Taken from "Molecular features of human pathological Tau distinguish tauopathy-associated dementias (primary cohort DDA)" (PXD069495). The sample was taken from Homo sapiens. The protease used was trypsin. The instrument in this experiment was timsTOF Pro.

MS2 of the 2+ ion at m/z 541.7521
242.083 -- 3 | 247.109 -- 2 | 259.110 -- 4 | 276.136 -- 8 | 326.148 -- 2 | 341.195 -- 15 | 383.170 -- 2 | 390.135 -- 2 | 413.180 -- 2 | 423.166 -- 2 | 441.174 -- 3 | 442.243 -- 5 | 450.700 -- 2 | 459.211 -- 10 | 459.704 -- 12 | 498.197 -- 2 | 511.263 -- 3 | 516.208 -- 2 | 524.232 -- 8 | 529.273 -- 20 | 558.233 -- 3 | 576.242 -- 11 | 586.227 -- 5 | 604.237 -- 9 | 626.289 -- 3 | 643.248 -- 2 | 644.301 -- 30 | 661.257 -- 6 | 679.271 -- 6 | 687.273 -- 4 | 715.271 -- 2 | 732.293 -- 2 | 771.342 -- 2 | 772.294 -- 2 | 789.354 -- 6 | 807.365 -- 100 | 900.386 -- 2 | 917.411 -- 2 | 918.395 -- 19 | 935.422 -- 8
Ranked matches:
* FQYDSTHGK: firm
Modifications: none
Formula: C48H67N13O16
Calculated mass: 1081.4829 Da
Mass error: +6.3 ppm
Bonds covered: 6 of 8
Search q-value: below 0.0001
Species: Homo sapiens
Residues whose order the peaks leave open: H7-K9
Ions assigned:
242.083 -- 3 ? | 247.109 -- 2 ? | 259.110 -- 4 b2-NH3 | 276.136 -- 8 b2 | 326.148 -- 2 int STH | 341.195 -- 15 y3 | 383.170 -- 2 int STHG | 390.135 -- 2 ? | 413.180 -- 2 ? | 423.166 -- 2 ? | 441.174 -- 3 int DSTH | 442.243 -- 5 y4 | 450.700 -- 2 ? | 459.211 -- 10 y8-H2O²⁺ | 459.704 -- 12 y8-NH3²⁺ | 498.197 -- 2 ? | 511.263 -- 3 y5-H2O | 516.208 -- 2 ? | 524.232 -- 8 ? | 529.273 -- 20 y5 | 558.233 -- 3 ? | 576.242 -- 11 ? | 586.227 -- 5 ? | 604.237 -- 9 ? | 626.289 -- 3 y6-H2O | 643.248 -- 2 ? | 644.301 -- 30 y6 | 661.257 -- 6 ? | 679.271 -- 6 ? | 687.273 -- 4 ? | 715.271 -- 2 ? | 732.293 -- 2 ? | 771.342 -- 2 ? | 772.294 -- 2 ? | 789.354 -- 6 y7-H2O | 807.365 -- 100 y7 | 900.386 -- 2 ? | 917.411 -- 2 y8-H2O | 918.395 -- 19 y8-NH3 | 935.422 -- 8 y8